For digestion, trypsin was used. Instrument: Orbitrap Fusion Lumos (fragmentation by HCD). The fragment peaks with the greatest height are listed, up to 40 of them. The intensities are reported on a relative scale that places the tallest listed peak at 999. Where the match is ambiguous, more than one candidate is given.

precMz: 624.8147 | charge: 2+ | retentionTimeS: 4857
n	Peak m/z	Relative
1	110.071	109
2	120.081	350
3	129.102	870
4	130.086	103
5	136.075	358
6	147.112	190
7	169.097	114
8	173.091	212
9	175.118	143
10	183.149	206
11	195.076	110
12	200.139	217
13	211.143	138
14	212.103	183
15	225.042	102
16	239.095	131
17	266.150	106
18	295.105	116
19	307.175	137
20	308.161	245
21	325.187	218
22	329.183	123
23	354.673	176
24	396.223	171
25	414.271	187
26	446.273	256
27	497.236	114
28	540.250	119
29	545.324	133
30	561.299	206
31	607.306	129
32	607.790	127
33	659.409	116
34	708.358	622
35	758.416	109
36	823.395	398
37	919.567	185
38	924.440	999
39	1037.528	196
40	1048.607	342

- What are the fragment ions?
  - 446.273: y4
- 561.299: y5
- 823.395: y7
- 924.440: y8
- 1037.528: y9
- 212.103: b2
- 325.187: b3
- 195.076: b2-NH3
- 307.175: b3-H2O
- 308.161: b3-NH3
- 183.149: int. PL-CO
- 211.143: int. PL
- 120.081: F immonium

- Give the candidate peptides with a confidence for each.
  * NPLTDFDLTRG, probability 99%

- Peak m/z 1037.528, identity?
  It is y9 at m/z 1037.528: the last 9 residues (LTDFDLTRG), charge 1+.

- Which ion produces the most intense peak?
  The peak at m/z 924.440 is y8: the last 8 residues (TDFDLTRG), charge 1+.